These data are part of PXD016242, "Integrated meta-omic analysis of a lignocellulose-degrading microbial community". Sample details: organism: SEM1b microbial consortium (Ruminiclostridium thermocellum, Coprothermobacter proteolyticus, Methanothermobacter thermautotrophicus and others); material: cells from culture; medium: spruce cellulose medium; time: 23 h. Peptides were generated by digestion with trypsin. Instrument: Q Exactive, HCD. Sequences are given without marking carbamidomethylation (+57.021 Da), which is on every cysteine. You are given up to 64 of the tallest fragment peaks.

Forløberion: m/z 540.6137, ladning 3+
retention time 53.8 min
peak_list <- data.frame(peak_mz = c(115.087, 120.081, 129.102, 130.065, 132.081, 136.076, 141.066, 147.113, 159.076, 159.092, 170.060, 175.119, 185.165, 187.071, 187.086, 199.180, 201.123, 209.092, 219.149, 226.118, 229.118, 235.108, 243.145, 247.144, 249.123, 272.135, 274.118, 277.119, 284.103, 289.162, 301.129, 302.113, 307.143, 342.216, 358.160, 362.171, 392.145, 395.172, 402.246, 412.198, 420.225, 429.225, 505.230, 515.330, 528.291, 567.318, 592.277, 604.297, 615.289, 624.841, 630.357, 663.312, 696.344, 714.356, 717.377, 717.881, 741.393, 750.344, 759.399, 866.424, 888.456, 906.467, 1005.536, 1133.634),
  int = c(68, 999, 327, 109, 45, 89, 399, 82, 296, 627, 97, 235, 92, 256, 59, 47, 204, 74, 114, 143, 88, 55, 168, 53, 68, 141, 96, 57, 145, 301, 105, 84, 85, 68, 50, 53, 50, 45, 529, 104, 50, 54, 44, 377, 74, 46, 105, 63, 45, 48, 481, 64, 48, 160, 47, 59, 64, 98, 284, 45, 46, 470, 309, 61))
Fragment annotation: immonium F (120.081), a2 (159.076), immonium W (159.092), y1 (175.119), b2 (187.071), int. DL-CO (201.123), int. VF-CO (219.149), int. DL (229.118), int. NK (243.145), int. VF (247.144), int. FE-CO (249.123), y2-NH3 (272.135), int. DW-CO (274.118), int. FE (277.119), y2 (289.162), int. WN (301.129), int. DW (302.113), int. NKV (342.216), int. EDL (358.160), int. FED (392.145), y3 (402.246), int. WNK (429.225), int. FEDL (505.230), y4 (515.330), int. WNKV (528.291), y9²⁺ (567.318), b5 (615.289), y5 (630.357), b6-H2O (696.344), b6 (714.356), y11²⁺ (717.377), y11²⁺ isotope (717.881), y6-H2O (741.393), y6 (759.399), y7-H2O (888.456), y7 (906.467), y8 (1005.536), y9 (1133.634)
Peptide call: ADWNKVFEDLINR
Confidence: 99%
Mass error: +5.5 ppm
Explained intensity: 74%
Measured neutral mass: 1618.819 Da